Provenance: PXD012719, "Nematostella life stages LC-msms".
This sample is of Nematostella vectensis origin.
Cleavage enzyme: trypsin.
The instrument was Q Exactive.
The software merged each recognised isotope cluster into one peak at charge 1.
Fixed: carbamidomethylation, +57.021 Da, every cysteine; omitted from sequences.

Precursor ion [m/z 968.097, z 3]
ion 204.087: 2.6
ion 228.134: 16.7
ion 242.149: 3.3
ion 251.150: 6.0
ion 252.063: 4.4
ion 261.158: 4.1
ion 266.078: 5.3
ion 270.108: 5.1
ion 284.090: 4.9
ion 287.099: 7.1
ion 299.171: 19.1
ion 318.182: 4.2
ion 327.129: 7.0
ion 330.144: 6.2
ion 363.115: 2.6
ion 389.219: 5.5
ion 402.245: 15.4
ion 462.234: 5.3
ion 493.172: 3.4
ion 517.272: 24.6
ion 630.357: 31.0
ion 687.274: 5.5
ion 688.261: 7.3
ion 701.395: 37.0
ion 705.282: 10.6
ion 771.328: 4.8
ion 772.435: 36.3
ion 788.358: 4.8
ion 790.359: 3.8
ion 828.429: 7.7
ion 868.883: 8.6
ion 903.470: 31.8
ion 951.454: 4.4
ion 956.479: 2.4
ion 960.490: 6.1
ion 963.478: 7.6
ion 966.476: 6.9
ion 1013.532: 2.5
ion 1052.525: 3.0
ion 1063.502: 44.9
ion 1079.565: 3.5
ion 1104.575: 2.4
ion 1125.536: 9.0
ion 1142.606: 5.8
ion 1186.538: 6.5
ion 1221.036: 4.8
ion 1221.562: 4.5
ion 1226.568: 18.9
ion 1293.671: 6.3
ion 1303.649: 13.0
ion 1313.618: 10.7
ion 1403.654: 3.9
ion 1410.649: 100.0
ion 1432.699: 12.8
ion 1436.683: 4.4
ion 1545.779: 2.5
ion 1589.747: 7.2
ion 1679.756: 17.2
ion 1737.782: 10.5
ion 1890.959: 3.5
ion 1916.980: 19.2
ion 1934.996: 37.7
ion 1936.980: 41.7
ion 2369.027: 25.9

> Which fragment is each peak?
228.134 int(NI); 261.158 int(FL); 270.108 int(PGD); 287.099 b3; 327.129 int(GPGD); 363.115 int(CMA); 402.245 y3; 462.234 int(FLSN); 517.272 y4; 630.357 y5; 687.274 b7-H2O; 688.261 b7-NH3; 701.395 y6; 705.282 b7; 772.435 y7; 868.883 y16²⁺; 903.470 y8; 1063.502 y9; 1226.568 y10; 1410.649 y12; 1679.756 y15

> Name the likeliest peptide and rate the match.
NGDFDGVFLSNGPGDPSYCMAAIDNIR
Chance of being right: 99%

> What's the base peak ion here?
You are looking at y12 at m/z 1410.649, which corresponds to the last 12 residues (PSYCMAAIDNIR), charge 1+.

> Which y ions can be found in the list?
y3, y4, y5, y6, y7, y8, y9, y10, y12, y15 and y16.

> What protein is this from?
Multifunctional protein CAD (NEMVEDRAFT_v1g189113, A7SF31), residues 215 to 241.

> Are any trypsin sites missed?
It has none.